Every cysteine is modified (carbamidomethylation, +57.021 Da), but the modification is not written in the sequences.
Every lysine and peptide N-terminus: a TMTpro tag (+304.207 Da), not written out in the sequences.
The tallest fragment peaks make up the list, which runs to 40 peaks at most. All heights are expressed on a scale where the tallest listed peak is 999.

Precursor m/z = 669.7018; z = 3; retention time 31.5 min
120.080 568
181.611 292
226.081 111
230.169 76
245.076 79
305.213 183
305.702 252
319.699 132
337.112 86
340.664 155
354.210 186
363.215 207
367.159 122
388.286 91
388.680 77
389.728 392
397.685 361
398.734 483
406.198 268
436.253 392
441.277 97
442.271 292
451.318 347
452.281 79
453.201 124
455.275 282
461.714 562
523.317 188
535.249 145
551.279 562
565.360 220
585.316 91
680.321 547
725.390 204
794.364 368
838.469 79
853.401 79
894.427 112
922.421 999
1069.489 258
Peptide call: HPVSALMEICNK (confidence 99%)
Theoretical neutral mass: 2006.0938 Da; Error: -5.1 ppm; Bond coverage: 9 of 11; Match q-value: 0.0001; Taxon: Homo sapiens; Precursor neutral mass: 2006.084 Da; Residues the ladder does not order: P2-V3, M7-E8
Assignments: 305.213 cleaved tag, 319.699 b3++, 354.210 b4-H2O++, 363.215 b4++, 389.728 b5-H2O++, 398.734 b5++, 442.271 b1+, 451.318 y1+, 455.275 b6++, 565.360 y2+, 585.316 b8++, 725.390 y3+, 838.469 y4+

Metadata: Derived from Homo sapiens. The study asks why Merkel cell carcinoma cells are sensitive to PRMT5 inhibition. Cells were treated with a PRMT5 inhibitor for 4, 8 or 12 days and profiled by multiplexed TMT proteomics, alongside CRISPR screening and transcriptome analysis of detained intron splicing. Sample details: material: Merkel cell carcinoma cells. Digestion was done with trypsin. MS instrument: Orbitrap Eclipse | fragmentation: HCD.